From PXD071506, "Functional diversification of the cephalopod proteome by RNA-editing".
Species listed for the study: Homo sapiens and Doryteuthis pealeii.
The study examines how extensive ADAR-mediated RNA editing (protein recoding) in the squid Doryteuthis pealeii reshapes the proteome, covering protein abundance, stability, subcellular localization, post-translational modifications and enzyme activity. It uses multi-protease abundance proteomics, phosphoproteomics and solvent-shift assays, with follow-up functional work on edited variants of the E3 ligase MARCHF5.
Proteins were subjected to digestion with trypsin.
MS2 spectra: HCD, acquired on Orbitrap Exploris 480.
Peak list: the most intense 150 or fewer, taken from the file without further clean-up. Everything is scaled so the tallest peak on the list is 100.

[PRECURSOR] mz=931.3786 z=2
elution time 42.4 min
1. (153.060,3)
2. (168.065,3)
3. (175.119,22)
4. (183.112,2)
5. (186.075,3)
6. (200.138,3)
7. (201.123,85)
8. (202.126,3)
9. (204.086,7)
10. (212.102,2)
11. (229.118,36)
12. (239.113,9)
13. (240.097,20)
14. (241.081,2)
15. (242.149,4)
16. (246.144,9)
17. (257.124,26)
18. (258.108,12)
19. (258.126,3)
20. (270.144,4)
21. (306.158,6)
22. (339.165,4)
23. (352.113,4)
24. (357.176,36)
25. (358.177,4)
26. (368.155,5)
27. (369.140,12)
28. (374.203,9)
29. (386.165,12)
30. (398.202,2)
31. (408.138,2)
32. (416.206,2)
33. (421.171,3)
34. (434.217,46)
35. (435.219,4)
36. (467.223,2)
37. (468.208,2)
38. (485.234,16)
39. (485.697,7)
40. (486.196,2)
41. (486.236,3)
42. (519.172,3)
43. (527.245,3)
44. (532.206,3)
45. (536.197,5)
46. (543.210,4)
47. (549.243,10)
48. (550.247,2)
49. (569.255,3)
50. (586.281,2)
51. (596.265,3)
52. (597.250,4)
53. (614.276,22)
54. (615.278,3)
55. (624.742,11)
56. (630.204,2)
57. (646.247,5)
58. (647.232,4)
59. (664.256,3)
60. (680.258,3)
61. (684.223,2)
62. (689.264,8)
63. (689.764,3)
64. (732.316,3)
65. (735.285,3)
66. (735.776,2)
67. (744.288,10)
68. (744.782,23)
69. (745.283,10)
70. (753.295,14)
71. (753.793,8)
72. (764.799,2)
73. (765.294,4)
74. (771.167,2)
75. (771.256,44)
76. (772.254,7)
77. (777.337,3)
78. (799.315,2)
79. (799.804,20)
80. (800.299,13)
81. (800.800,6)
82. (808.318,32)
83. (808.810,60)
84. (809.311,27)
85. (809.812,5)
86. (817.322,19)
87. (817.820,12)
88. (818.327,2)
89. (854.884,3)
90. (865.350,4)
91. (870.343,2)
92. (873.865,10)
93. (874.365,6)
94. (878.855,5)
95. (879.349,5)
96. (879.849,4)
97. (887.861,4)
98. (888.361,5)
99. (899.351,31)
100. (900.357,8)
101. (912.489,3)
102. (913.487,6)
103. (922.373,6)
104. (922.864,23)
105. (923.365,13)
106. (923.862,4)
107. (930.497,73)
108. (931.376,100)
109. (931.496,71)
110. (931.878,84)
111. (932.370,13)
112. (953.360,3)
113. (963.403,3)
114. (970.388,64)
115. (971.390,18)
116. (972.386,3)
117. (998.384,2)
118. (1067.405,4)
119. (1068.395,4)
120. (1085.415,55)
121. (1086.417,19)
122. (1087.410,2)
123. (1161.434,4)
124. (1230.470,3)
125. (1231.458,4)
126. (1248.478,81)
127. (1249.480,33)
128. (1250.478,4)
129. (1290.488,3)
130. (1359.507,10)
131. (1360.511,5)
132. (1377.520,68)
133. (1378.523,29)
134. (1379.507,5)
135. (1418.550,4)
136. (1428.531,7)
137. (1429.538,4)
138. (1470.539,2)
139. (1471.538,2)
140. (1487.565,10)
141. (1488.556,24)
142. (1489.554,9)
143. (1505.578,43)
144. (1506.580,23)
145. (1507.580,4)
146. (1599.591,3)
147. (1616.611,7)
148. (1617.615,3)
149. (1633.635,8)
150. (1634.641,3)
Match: DIQQEYDAKC(cys)DQMR
Certainty: 0.90
Modified residues: cysteinylation on C10
Chemical formula: C73H116N22O29S3
Monoisotopic mass: 1860.7441 Da
Explained intensity: 81%
Cleavages seen: 13 of 13
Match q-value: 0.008
Observed mass: 1860.743 Da
Marked peaks:
931.376 precursor(2+)
201.123 a2
931.878 precursor(2+) iso1
1248.478 y9
1377.520 y10
970.388 y7
808.810 y12-NH3(2+)
1085.415 y8
434.217 y3
771.256 y5
1505.578 y11
357.176 b3
229.118 b2
1249.480 y9 iso1
808.318 y12-H2O(2+)
899.351 y6
1378.523 y10 iso1
809.311 y12-NH3(2+) iso1
257.124 QQ internal
1488.556 y11-NH3
744.782 y11-NH3(2+)
922.864 precursor-NH3(2+)
1506.580 y11 iso1
614.276 b5
175.119 y1
240.097 QE-H2O internal
1086.417 y8 iso1
817.322 y12(2+)
971.390 y7 iso1
485.234 b4
753.295 y11(2+)
923.365 precursor-NH3(2+) iso1
386.165 QQE internal
817.820 y12(2+) iso1
258.108 QE internal
624.742 y9(2+)
873.865 y13(2+)
549.243 y4
744.288 y11-H2O(2+)
1359.507 y10-H2O
745.283 y11-NH3(2+) iso1
1487.565 y11-H2O
1489.554 y11-NH3 iso1
689.264 y10(2+)
1633.635 y12
900.357 y6 iso1
753.793 y11(2+) iso1
772.254 y5 iso1
1616.611 y12-NH3
1428.531 b11
485.697 y7(2+)
306.158 y2
922.373 precursor-H2O(2+)
874.365 y13(2+) iso1
368.155 QQE-H2O internal
1360.511 y10-H2O iso1
536.197 QEYD internal
809.812 y12-NH3(2+) iso2
1250.478 y9 iso2
923.862 precursor-NH3(2+) iso2
1231.458 y9-NH3
1429.538 b11 iso1
1507.580 y11 iso2
242.149 IQ internal
1067.405 y8-H2O
358.177 b3 iso1
339.165 b3-H2O
435.219 y3 iso1
865.350 y13-NH3(2+)
1068.395 y8-NH3
597.250 b5-NH3
543.210 y8(2+)
1230.470 y9-H2O
1617.615 y12-NH3 iso1
689.764 y10(2+) iso1
202.126 a2 iso1
953.360 y7-NH3
1634.641 y12 iso1
421.171 QEY internal
615.278 b5 iso1
680.258 y10-H2O(2+)
777.337 b6
972.386 y7 iso2
963.403 b8
200.138 AK internal
486.236 b4 iso1
596.265 b5-H2O
258.126 QQ internal iso1
467.223 b4-H2O
586.281 a5
408.138 EYD internal
818.327 y12(2+) iso2
486.196 y7(2+) iso1
550.247 y4 iso1
468.208 b4-NH3
416.206 y3-H2O